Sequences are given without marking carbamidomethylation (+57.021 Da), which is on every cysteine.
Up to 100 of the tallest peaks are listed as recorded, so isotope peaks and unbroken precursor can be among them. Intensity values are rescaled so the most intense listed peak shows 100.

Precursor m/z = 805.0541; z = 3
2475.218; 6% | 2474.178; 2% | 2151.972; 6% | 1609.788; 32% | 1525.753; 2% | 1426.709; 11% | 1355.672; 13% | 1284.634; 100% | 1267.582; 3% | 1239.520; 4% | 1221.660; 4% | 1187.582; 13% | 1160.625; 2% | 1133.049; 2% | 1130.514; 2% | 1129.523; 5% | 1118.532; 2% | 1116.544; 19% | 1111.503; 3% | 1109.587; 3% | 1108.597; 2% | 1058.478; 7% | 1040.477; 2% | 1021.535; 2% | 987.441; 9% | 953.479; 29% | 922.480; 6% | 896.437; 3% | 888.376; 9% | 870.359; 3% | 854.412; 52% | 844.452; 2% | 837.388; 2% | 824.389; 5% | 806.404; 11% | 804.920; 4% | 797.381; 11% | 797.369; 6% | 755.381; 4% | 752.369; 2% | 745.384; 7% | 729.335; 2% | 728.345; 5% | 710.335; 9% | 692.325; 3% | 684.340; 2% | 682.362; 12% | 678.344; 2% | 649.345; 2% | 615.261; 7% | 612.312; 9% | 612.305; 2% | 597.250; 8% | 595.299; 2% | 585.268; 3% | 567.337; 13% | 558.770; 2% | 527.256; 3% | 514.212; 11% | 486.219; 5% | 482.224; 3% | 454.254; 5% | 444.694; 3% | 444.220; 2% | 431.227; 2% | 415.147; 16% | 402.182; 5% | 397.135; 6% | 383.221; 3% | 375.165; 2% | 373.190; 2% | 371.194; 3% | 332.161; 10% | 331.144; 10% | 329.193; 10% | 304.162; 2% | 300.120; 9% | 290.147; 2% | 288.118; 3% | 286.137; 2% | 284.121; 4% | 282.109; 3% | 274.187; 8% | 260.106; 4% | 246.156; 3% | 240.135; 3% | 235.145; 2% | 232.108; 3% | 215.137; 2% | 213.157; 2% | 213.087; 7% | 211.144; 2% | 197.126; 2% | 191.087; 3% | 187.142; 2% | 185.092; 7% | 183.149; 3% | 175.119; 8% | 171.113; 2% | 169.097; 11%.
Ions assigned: 175.119 (y1 +R); 246.156 (y2 +A); 383.221 (y3 +H); 454.254 (y4 +A); 567.337 (y5 +L); 682.362 (y6 +D); 797.381 (y7 +D); 854.412 (y8 +G); 953.479 (y9 +V); 1116.544 (y10 +Y); 558.770 (y10^2); 1187.582 (y11 +A); 1284.634 (y12 +P); 1355.672 (y13 +A); 678.344 (y13^2); 1426.709 (y14 +A); 213.087 (b2 +DP); 300.120 (b3 +S); 415.147 (b4 +D); 514.212 (b5 +V); 615.261 (b6 +T); 728.345 (b7 +I); 888.376 (b8 +C); 987.441 (b9 +V); 1058.478 (b10 +A); 1129.523 (b11 +A); 837.388 (y8-NH3); 282.109 (b3-H2O); 397.135 (b4-H2O); 597.250 (b6-H2O); 710.335 (b7-H2O); 870.359 (b8-H2O); 1040.477 (b10-H2O); 1111.503 (b11-H2O); 185.092 (a2); 486.219 (a5); 169.097 (int AP); 171.113 (int VA); 240.135 (int AAP); 260.106 (int CV); 331.144 (int CVA); 332.161 (int PAY); 373.190 (int ICV); 402.182 (int CVAA); 431.227 (int PAYV)
Interpretation: DPSDVTICVAAPAYVGDDLAHAR
ID confidence: fairly high, 95%
Alternatives: none close
Modifications: only the fixed ones
Precursor mass error: +1.0 ppm
Intensity explained: 69%
Species: Streptomyces rimosus
Residues the ladder does not order: D1-P2

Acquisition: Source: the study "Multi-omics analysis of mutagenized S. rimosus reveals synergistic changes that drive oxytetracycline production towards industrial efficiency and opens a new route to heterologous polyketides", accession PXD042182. The sample was sourced from Streptomyces rimosus subsp. rimosus. Experimental condition: material: cells. Protein digestion was performed with trypsin. These spectra were measured on Q Exactive HF. Fragments with a clear isotope pattern were recalculated as singly charged ions.